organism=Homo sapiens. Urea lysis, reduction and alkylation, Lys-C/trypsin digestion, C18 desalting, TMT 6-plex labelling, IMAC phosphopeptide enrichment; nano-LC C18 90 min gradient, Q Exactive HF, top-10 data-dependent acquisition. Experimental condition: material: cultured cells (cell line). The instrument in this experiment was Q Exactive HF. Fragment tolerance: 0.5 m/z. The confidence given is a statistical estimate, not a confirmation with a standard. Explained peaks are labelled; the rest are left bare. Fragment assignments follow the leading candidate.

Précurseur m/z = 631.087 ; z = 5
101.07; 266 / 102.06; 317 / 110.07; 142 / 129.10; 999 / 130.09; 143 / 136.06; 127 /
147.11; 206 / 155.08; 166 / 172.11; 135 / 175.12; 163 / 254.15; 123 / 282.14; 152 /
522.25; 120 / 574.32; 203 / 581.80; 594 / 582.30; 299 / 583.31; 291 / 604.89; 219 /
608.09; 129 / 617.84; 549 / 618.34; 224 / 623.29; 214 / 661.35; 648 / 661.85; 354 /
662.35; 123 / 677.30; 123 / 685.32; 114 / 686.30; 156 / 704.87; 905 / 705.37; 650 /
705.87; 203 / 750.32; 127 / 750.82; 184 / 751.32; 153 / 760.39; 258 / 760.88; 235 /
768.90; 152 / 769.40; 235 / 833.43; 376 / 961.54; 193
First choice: no peptide assigned